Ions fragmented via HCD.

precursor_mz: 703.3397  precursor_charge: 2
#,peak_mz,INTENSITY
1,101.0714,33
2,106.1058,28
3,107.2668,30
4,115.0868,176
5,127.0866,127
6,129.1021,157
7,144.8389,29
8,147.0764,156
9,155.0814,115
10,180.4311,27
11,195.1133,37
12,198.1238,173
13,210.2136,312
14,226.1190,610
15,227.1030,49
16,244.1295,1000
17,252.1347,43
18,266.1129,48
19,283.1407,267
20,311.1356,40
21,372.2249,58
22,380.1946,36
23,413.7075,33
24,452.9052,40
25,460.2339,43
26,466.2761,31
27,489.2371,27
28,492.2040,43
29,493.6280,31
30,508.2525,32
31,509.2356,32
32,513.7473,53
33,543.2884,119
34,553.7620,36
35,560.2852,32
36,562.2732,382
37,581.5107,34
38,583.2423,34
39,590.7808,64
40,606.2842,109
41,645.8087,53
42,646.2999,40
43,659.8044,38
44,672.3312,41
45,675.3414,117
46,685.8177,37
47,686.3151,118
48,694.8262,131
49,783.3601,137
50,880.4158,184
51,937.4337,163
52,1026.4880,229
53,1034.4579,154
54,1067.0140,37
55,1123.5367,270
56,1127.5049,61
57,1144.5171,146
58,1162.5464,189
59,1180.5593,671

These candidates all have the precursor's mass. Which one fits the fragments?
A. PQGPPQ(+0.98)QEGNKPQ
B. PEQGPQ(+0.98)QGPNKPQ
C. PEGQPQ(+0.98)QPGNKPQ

The answer is PQGPPQ(+0.98)QEGNKPQ, option A. The b and y ions that match come to 17 for A, 7 for B and 8 for C.

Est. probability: 95%
Ions assigned: y2 244.1295; y11 1180.5593; b2 226.1190; y10²⁺ 562.2732; y10 1123.5367; b3 283.1407; y9 1026.4880; b11 1162.5464; a2 198.1238; y1 147.0764; b10 1034.4579; y7-NH3 783.3601; precursor-NH3²⁺ 694.8262; int(GP-CO) 127.0866; y5 543.2884; int(GP) 155.0814; b6 606.2842; y11²⁺ 590.7808; y3 372.2249; y9²⁺ 513.7473; y12-H2O²⁺ 645.8087; y2-NH3 227.1030; b3-NH3 266.1129; int(GPP) 252.1347; y6 672.3312; y12-NH3²⁺ 646.2999; int(PP) 195.1133; y10-NH3²⁺ 553.7620; b4 380.1946; imm(Q) 101.0714